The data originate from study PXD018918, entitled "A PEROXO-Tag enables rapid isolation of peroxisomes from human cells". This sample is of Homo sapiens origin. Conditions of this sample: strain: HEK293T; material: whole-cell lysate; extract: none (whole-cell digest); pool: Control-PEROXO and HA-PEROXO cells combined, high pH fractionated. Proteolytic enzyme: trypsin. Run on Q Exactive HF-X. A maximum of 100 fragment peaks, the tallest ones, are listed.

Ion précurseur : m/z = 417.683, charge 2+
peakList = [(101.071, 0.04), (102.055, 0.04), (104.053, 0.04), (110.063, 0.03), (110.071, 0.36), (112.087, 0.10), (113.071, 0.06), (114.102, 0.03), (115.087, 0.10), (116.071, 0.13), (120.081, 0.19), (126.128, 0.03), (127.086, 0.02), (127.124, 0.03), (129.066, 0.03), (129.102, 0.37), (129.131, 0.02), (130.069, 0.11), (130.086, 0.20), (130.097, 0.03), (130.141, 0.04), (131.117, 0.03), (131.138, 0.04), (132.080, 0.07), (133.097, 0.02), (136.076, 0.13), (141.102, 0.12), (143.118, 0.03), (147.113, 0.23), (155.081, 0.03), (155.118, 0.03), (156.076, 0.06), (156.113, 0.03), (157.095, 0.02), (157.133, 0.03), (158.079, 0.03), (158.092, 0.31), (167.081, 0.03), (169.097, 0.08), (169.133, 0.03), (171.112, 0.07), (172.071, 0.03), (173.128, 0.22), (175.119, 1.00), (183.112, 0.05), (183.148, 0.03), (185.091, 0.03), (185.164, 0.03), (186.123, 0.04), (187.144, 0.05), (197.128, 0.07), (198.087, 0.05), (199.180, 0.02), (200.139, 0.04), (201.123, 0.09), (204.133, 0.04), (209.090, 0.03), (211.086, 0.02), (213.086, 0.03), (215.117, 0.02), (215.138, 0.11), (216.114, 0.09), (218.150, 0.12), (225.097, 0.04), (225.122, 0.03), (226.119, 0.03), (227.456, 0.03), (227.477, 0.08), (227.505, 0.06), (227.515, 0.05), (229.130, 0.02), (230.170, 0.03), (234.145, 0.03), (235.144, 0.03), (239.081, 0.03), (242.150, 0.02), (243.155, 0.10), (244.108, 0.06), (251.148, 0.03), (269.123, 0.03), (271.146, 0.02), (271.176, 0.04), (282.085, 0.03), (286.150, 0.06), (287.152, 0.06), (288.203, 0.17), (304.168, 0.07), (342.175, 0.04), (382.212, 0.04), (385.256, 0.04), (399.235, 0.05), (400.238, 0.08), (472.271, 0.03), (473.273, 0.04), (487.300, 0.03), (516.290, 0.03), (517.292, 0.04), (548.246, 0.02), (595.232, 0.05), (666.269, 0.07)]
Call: APASC[Methylthio]PSR (likely)
Peak assignments: 112.09 (Imm-R-17); 141.10 (a2); 158.09 (y1-17); 169.10 (b2); 175.12 (y1); 342.18 (y3-17); 595.23 (y5); 666.27 (y6)